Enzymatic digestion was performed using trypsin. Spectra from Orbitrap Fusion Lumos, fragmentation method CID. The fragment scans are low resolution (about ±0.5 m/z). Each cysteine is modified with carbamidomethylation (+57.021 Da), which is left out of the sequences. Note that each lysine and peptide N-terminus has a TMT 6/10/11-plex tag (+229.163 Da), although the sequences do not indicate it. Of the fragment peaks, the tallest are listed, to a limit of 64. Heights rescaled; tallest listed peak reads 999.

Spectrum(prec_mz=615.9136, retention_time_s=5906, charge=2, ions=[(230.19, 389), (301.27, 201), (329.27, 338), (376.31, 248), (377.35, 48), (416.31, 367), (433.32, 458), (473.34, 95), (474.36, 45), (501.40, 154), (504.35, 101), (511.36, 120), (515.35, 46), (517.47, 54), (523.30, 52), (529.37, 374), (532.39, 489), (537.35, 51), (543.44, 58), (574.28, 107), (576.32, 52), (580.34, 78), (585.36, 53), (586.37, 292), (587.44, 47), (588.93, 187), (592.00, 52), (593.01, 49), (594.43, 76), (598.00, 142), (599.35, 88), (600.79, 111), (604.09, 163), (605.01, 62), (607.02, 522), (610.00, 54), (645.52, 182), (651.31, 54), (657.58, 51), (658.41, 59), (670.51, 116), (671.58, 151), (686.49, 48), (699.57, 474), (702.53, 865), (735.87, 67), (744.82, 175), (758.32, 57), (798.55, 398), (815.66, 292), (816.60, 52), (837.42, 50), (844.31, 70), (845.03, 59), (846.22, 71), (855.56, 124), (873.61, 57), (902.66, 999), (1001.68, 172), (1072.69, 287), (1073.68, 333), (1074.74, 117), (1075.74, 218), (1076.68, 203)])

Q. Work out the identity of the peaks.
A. 376.31 is y1 +K, 433.32 is y2 +G, 532.39 is y3 +V, 645.52 is y4 +I, 702.53 is y5 +G, 815.66 is y6 +I, 902.66 is y7 +S, 329.27 is b1 +V, 416.31 is b2 +S, 529.37 is b3 +I, 586.37 is b4 +G, 699.57 is b5 +I, 798.55 is b6 +V, 855.56 is b7 +G, 515.35 is y3-NH3, 511.36 is b3-H2O, 301.27 is a1, 501.40 is a3, 607.02 is precursor-H2O^2, 377.35 is y1+i, 587.44 is b4+i, 816.60 is y6+i

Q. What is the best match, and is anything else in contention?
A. VSIGIVGK
Confidence in the match: secure

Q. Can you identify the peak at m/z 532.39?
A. Assignment for m/z 532.39: y3, i.e. the last 3 residues (VGK), charge 1+.

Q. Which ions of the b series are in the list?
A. b1, b2, b3, b4, b5, b6 and b7.